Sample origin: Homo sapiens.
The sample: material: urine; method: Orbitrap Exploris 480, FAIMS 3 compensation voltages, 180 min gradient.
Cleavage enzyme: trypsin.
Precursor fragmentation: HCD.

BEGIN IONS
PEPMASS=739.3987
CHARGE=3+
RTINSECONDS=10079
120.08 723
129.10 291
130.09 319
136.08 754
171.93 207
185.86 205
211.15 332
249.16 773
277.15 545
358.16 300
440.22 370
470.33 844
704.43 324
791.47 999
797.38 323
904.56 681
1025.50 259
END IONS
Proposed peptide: LYYVEELDSSLISSFPLLK [90%]
Modifications: none
Formula: C105H162N20O32
Monoisotopic mass: 2215.1664 Da
Mass error: +3.5 ppm
Share of listed intensity explained: 95%
Precursor neutral mass: 2215.174 Da
Peptide ends: one end was not made by the enzyme
Order not shown by the fragments: L1-Y2, V4-E6, L7-D8, S9-L11, S14-F15, P16-K19
Peak labels: 120.08 is imm. F, 129.10 is y1-H2O+, 130.09 is y1-NH3+, 136.08 is imm. Y, 211.15 is int(PL), 249.16 is a2+, 277.15 is b2+, 358.16 is int(VEE), 440.22 is b3+, 470.33 is y4+, 704.43 is y6+, 791.47 is y7+, 797.38 is b6+, 904.56 is y8+, 1025.50 is b8+